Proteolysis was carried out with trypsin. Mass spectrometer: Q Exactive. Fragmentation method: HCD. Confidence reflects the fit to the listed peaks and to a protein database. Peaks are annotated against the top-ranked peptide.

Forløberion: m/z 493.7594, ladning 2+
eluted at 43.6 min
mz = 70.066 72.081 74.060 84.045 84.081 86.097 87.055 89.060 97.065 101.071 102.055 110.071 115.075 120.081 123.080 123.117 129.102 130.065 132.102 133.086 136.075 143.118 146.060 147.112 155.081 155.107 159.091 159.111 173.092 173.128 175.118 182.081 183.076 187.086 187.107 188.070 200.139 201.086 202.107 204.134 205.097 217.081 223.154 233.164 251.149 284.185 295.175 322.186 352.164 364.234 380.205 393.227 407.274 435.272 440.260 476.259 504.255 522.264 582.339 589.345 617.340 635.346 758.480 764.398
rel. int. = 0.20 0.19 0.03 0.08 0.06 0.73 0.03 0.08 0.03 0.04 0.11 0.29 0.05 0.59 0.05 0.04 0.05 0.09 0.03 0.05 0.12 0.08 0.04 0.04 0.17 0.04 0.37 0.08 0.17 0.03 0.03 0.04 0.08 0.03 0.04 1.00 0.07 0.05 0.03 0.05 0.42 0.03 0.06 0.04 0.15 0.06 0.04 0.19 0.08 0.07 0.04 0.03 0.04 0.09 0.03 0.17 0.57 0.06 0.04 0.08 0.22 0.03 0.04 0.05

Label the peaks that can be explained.
205.097: y1 +W, 352.164: y2 +F, 201.086: b2 +EA, 522.264: b5 +ALH, 635.346: b6 +I, 187.086: y1-H2O, 183.076: b2-H2O, 504.255: b5-H2O, 617.340: b6-H2O, 764.398: b7-H2O, 102.055: a1, 173.092: a2, 223.154: internal LH-CO, 251.149: internal LH, 322.186: internal ALH, 364.234: internal LHI, 435.272: internal ALHI, 84.045: immonium E-H2O, 86.097: immonium L/I, 110.071: immonium H, 120.081: immonium F, 159.091: immonium W

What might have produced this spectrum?
1. EAALHIFW (0.95)

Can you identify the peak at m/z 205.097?
The ion at m/z 205.097 is y1, corresponding to the last residue (W), charge 1+.

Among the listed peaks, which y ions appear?
y1 and y2.